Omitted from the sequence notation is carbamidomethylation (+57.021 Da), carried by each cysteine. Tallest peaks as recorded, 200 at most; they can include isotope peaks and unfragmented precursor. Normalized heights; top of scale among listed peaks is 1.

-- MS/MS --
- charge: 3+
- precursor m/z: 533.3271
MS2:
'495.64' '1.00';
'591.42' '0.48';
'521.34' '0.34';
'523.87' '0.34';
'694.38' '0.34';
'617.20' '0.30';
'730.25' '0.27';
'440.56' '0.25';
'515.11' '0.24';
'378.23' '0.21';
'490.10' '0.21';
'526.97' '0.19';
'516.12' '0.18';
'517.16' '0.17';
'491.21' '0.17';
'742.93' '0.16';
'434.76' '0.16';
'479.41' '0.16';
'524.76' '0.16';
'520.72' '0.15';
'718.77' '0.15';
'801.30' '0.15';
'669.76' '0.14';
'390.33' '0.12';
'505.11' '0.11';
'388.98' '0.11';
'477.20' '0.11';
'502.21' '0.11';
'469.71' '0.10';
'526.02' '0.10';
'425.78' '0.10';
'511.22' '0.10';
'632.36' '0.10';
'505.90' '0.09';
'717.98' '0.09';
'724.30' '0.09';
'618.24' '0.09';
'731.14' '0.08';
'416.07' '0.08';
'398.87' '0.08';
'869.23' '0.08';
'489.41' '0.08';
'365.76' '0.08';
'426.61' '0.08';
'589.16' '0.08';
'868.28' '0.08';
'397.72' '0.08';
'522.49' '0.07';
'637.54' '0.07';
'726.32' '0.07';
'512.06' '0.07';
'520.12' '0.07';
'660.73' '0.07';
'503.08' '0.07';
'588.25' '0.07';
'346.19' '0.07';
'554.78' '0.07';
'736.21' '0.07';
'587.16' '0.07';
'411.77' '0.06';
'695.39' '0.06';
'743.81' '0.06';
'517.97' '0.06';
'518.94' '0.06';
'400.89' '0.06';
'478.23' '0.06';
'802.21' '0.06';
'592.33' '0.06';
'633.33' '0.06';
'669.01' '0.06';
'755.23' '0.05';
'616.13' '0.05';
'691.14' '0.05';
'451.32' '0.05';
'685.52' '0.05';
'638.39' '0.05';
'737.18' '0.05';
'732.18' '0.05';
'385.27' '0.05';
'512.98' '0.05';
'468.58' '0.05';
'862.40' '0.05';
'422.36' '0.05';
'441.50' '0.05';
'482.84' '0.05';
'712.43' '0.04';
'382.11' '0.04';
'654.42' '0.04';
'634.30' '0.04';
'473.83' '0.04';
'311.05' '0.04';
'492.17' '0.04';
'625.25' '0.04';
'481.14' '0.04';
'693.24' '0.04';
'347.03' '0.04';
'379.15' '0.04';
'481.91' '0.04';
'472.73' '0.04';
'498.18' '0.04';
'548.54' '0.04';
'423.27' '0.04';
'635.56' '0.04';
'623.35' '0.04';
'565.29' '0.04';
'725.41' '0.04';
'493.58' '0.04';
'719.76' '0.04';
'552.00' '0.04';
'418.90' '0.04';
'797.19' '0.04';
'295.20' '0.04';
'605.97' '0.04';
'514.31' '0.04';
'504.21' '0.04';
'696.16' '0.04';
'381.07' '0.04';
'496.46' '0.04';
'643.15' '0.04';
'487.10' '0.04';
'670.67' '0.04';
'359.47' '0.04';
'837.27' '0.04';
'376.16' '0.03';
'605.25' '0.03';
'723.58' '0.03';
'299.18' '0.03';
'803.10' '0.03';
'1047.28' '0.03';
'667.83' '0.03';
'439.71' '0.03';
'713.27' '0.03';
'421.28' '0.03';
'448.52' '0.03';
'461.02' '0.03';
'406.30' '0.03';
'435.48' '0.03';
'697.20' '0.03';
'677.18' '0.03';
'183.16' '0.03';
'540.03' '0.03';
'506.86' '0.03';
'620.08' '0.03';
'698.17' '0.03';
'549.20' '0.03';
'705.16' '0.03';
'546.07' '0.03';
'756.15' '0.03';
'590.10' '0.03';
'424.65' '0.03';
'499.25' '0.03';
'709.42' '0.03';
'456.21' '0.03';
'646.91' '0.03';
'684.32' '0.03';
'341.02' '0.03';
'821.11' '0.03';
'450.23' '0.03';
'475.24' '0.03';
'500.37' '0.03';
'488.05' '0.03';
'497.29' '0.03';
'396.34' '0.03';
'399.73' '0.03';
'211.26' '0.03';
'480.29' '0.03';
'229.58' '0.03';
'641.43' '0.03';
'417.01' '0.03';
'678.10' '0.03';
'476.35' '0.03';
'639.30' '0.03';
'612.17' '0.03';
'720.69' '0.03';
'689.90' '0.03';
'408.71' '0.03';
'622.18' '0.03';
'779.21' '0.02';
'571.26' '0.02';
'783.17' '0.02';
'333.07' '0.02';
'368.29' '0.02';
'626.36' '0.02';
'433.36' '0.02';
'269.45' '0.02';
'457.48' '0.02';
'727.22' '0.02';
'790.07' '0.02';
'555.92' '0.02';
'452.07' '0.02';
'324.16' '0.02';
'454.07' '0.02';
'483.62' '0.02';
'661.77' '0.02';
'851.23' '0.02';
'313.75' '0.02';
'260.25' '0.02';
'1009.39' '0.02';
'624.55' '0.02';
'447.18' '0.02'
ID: LPLVKPITFVTGNAK
Confidence: confident, 99%
PTMs: none; Calculated monoisotopic mass: 1596.9603 Da; Backbone bonds with an ion: 5 of 14; Protein: Inosine triphosphate pyrophosphatase (KP509_23G012900, A0A8T2S053); Protein's organism: Ceratopteris richardii; Observed mass: 1596.959 Da; Order taken from the database: V4-K5, P6-T11, G12-K15
Assigned peaks: 388.98: y4, 523.87: y10^2, 425.78: y12^3, 694.38: y13^2, 742.93: y14^2, 495.64: y14^3

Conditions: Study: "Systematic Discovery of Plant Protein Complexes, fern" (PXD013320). Taxonomy: Ceratopteris richardii. Sample conditions: run type: fraction series; material: frond extract; extract: native extract, size exclusion chromatography. The digest was prepared with trypsin. Tandem mass spectra were obtained on Orbitrap Fusion. MS2 resolution: low (0.5 m/z tolerance).